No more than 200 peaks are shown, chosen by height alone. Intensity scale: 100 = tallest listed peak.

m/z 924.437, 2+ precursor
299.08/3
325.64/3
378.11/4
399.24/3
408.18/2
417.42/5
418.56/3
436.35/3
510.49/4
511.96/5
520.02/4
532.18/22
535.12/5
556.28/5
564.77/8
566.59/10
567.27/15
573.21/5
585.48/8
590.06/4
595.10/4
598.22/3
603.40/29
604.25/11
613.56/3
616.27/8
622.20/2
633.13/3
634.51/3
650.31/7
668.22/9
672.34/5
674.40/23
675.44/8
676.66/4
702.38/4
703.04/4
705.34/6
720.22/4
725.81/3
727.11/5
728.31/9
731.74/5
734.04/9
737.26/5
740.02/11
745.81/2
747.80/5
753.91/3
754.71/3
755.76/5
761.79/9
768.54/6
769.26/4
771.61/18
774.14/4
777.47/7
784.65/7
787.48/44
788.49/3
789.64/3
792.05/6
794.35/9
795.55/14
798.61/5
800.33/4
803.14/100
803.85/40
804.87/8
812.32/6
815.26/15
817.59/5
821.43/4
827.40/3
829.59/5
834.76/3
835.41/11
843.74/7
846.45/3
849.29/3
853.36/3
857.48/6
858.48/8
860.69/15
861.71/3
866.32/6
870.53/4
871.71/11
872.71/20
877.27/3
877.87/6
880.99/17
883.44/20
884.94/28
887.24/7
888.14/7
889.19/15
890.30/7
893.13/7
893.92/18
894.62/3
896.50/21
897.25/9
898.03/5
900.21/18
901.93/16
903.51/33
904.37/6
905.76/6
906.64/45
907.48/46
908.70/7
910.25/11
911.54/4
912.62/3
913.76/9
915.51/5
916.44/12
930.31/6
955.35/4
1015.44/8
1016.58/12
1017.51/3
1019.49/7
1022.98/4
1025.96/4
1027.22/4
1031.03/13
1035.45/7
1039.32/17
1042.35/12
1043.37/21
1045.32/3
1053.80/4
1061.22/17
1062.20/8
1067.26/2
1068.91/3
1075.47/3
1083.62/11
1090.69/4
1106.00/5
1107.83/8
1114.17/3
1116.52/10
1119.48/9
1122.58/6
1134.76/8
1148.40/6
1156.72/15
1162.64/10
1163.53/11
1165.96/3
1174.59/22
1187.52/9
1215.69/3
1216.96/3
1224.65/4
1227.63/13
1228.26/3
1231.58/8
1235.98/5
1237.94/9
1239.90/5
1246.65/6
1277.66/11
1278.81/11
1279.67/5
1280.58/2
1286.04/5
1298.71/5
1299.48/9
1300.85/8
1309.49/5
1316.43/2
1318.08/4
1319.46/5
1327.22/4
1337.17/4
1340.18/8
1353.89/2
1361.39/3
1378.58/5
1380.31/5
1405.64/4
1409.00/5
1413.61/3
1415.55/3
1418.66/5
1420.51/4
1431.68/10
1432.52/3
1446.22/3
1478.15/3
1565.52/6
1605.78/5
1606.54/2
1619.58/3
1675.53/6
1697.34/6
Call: ENPETDFDIIAADIER
Match probability: 0.99
Modified residues: none
Elemental formula: C79H122N20O31
Theoretical neutral mass: 1846.8585 Da
Matched intensity: 23%
Bond coverage: 8 of 15
Protein match: GGDEF domain-containing protein (B2M23_04025, A0AAC9QRW9)
Organism: Eubacterium limosum
Ion assignments:
| m/z | ion |
|---|---|
| 417.42 | y3 |
| 532.18 | y4 |
| 603.40 | y5 |
| 604.25 | y5 M+1 |
| 668.22 | b6-H2O |
| 674.40 | y6 |
| 675.44 | y6 M+1 |
| 787.48 | y7 |
| 788.49 | y7 M+1 |
| 803.14 | y14^2 |
| 815.26 | b7-H2O |
| 883.44 | y8-NH3 |
| 1043.37 | b9-H2O |
| 1162.64 | y10 |
| 1174.59 | b10 |
| 1227.63 | b11-H2O |
| 1277.66 | y11 |
| 1298.71 | b12-H2O |
| 1299.48 | b12-NH3 |
| 1413.61 | b13-H2O |
| 1431.68 | b13 |
| 1432.52 | b13 M+1 |

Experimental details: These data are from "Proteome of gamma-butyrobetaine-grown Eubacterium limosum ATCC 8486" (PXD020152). Sample: Eubacterium limosum. The sample: strain: ATCC 8486; genome: CP019962.1; material: cells; treatment: gamma-butyrobetaine as growth substrate; dose: 50 mM; medium: defined anaerobic low salt medium. Digestion: trypsin. MS instrument: Orbitrap Fusion. Fragments were measured at unit resolution, so match them within 0.5 m/z.